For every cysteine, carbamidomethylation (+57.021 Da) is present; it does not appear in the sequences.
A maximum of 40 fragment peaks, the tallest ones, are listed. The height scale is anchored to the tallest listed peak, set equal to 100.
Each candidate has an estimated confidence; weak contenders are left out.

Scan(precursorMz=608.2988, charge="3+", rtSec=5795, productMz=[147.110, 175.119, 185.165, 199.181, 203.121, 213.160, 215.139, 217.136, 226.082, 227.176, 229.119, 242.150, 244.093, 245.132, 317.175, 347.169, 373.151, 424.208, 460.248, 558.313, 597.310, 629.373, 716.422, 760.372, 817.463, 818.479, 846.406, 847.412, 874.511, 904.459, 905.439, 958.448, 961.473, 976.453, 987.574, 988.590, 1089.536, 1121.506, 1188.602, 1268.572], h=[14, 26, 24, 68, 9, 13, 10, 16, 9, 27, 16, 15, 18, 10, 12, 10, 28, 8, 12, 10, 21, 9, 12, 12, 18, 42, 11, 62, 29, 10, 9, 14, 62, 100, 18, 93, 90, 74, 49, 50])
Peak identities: 175.119 [y1], 347.169 [y3], 460.248 [y4], 597.310 [y5], 760.372 [y6], 847.412 [y7], 424.208 [y7++], 976.453 [y8], 1089.536 [y9], 1188.602 [y10], 244.093 [b2], 958.448 [y8-H2O], 226.082 [b2-H2O], 373.151 [b3-H2O], 185.165 [internal IV-CO], 213.160 [internal IV], 217.136 [internal MI-CO], 245.132 [internal MI]
Leading candidate: ENFMIVIESYHIGDR (almost certain, 99%)
PTMs: none
Elemental formula: C81H123N21O25S
Monoisotopic mass: 1821.8720 Da
Mass error: +1.4 ppm
Share of listed intensity explained: 46%
Protein match: Phosphatidylinositol transfer protein N-terminal domain-containing protein (g.40960, A0A1B6FGX0)
Measured neutral mass: 1821.875 Da
Order not fixed by the main ion series: E1-N2, F3-I5, G13-D14
Probably co-isolated: LILDVFCGSQMHFVR [z=3] - 227.176 [b2], 558.313 [y4], 961.473 [y8], 1121.506 [y9], 1268.572 [y10]

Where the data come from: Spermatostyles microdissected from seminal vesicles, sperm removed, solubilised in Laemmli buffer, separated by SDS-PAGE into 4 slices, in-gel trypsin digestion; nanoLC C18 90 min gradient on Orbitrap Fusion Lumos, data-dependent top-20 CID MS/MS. The sample: organism: Cuerna striata; material: spermatostyles (pooled from several males); extract: SDS-PAGE gel slice, in-gel tryptic digest; fraction: gel slice 4. Digestion: trypsin. Which instrument? Orbitrap Fusion Lumos.